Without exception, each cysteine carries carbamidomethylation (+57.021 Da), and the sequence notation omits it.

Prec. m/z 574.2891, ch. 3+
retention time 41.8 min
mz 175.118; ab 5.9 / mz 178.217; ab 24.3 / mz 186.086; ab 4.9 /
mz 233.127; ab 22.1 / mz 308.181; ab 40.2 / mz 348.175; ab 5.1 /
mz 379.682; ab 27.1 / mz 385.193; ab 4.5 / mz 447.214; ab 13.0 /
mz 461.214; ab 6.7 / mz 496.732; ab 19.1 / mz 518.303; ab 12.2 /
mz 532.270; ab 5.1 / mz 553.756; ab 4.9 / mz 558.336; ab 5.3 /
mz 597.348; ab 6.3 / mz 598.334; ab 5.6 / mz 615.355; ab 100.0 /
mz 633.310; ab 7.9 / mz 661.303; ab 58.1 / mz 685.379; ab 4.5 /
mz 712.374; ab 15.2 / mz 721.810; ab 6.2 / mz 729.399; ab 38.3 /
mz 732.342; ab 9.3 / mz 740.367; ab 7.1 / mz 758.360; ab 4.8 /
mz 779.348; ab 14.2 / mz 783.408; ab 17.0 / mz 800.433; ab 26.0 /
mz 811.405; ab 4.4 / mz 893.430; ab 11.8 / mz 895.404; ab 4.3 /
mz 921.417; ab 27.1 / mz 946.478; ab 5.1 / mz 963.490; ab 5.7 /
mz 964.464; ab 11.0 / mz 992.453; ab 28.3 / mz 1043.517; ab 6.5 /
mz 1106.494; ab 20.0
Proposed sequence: GGNRFEPYANPTK[GG]R
Confidence: 0.99
Chemical formula: C74H113N25O23 | Theoretical neutral mass: 1719.8441 Da | Backbone bonds with an ion: 8 of 13 | From protein: Heterogeneous nuclear ribonucleoprotein M (HNRNPM, P52272) | Organism: Homo sapiens | Observed mass: 1719.845 Da
Ion assignments: y1 175.12 | internal AN 186.09 | y4++ 308.18 | b7++ 379.68 | b4 385.19 | b8++ 461.21 | b9++ 496.73 | y3 518.30 | b10++ 553.76 | y4-H2O 597.35 | y4-NH3 598.33 | y4 615.36 | a6 633.31 | b6 661.30 | y5-NH3 712.37 | y5 729.40 | b7 758.36 | y6-NH3 783.41 | y6 800.43 | b8 921.42 | y7-NH3 946.48 | y7 963.49 | a9 964.46 | b9 992.45 | y8-NH3 1043.52 | b10 1106.49

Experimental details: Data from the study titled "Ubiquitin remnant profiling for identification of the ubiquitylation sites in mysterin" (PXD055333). Source organism: Homo sapiens. Experimental condition: strain: HEK293T; material: cells; genotype: mysterin RING finger mutant (H4014N) overexpression; extract: K-ε-GG ubiquitin remnant peptide enrichment. Proteolysis was carried out with trypsin. Fragment spectra were generated by HCD and measured on Orbitrap Fusion Lumos.